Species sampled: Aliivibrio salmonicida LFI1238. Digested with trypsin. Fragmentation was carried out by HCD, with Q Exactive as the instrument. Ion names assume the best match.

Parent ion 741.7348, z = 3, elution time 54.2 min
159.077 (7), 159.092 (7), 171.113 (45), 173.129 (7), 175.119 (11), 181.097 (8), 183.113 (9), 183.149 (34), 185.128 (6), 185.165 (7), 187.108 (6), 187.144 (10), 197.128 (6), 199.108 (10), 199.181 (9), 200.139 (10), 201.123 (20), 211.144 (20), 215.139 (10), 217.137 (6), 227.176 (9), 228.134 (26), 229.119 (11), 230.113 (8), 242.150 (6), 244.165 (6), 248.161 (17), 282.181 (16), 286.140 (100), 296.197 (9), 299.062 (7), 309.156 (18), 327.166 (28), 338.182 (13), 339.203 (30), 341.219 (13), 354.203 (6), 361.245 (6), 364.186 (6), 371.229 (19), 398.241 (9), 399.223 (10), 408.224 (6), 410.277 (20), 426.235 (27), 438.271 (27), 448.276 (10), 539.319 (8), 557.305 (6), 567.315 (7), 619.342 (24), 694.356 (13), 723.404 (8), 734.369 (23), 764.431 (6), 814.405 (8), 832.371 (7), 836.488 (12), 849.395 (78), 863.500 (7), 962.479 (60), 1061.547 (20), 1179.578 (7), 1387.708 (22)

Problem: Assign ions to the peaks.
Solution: 248.161 y2, 361.245 y3, 448.276 y4, 619.342 y6, 734.369 y7, 849.395 y8, 962.479 y9, 1061.547 y10, 1387.708 y13, 694.356 y13++, 171.113 b2, 286.140 b3, 399.223 b4, 836.488 b9, 832.371 y8-NH3, 371.229 a4, 173.129 int(SI-CO), 181.097 int(PT-H2O), 183.113 int(SI-H2O), 183.149 int(LP-CO), 185.128 int(IA), 187.144 int(IT-CO), 197.128 int(VP), 199.108 int(PT), 200.139 int(QV-CO), 201.123 int(SI), 211.144 int(LP), 215.139 int(IT), 228.134 int(QV), 229.119 int(LD), 230.113 int(TQ), 242.150 int(IAG), 282.181 int(PIA), 309.156 int(PTQ-H2O), 327.166 int(PTQ), 339.203 int(PIAG), 341.219 int(QVI), 426.235 int(VPTQ), 438.271 int(PIAGV), 539.319 int(PTQVI)

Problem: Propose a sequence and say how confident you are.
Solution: GLDLPIAGVPTQVIN[Deamidated]DGNSITK - confident, 99%

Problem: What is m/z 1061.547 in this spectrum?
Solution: You are looking at y10 at m/z 1061.547, which corresponds to the last 10 residues (VINDGNSITK), charge 1+.

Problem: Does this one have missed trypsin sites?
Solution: Count: 0.

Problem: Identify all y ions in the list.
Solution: y2, y3, y4, y6, y7, y8, y9, y10 and y13.

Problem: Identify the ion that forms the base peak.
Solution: m/z 286.140 corresponds to b3, i.e. the first 3 residues (GLD), charge 1+.